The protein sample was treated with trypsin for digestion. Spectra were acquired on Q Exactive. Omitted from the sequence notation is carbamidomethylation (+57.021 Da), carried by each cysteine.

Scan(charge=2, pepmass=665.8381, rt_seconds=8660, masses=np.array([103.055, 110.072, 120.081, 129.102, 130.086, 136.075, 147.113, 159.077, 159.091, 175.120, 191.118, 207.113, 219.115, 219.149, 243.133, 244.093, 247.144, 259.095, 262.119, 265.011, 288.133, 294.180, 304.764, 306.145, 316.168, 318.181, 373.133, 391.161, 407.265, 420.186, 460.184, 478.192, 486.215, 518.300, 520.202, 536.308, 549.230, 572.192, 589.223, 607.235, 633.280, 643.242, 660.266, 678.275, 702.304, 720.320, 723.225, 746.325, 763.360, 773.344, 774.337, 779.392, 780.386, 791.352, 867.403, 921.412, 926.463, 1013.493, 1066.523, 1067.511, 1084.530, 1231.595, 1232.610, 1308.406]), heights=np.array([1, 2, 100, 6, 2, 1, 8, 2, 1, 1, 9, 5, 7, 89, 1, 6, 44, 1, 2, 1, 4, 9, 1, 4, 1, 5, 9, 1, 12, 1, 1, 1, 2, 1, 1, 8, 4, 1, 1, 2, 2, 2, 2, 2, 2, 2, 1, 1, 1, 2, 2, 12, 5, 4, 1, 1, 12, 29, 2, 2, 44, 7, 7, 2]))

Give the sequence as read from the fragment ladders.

The precursor at m/z 665.8381, charge 2+, has a neutral mass of 1329.662 Da.

y ions in order from the C-terminus, measured from water plus a proton (19.018):
y1 147.113: +128.095 = K
y2 294.180: +147.067 = F
y3 407.265: +113.085 = L/I
y4 536.308: +129.043 = E
y6 779.392: +243.084 = perhaps D + Q, or E + N, or G + W (order unknown)
y7 926.463: +147.071 = F
y8 1013.493: +87.030 = S
y9 1084.530: +71.037 = A
y10 1231.595: +147.065 = F
From the final y ion to the full peptide (MH+): 99.07 = V

Stepping through the b ions from the N-terminus, beginning from a proton (1.007):
b2 247.144: +246.137 = perhaps F + V (order unknown)
b3 318.181: +71.037 = A

That gives VFASF(243.084 Da)ELFK; these steps do not settle the rest. L stands for leucine or isoleucine, which have the same mass.

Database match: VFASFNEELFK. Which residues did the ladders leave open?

NE weighs 243.086, for the gap of 243.084.
Calculated mass 1329.661 Da; observed 1329.662 Da.

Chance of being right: 0.99
What each peak is:
120.081 immonium F
219.149 a2+
247.144 b2+
1084.530 y9+
1013.493 y8+
779.392 y6+
407.265 y3+
926.463 y7+
191.118 internal FA-CO
373.133 internal NEE
294.180 y2+
536.308 y4+
147.113 y1+
219.115 internal FA
1231.595 y10+
129.102 y1-H2O+
244.093 internal NE
318.181 b3+
306.145 internal FAS
288.133 internal FAS-H2O
130.086 y1-NH3+
1067.511 y9-NH3+
1066.523 y9-H2O+
262.119 internal FN
159.077 internal AS
243.133 internal EL
520.202 internal FNEE
391.161 internal FNE
478.192 internal SFNE
420.186 internal ASFN
518.300 y4-H2O+